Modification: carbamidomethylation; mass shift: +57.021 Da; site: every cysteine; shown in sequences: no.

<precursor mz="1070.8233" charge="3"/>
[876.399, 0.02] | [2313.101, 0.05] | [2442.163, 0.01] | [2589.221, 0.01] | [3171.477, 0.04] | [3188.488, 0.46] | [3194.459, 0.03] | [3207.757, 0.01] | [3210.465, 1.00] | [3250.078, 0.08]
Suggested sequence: CPETLFQPSFIGMESAGIHETTYNSIMK and a sodium ion in place of a proton (+21.982 Da), position not fixed by the fragments
Probability correct: 0.40
Alternative assignments: anything else, 0.60
Precursor neutral mass: 3209.448 Da
Labelled peaks: 3210.465 prec, 2313.101 y21

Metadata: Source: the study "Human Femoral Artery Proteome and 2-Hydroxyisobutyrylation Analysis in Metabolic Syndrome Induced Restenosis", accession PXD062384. Species sampled: Homo sapiens. Cleaved with trypsin. MS used: timsTOF Pro. Charge deconvolution was applied to those fragments whose charge was readable.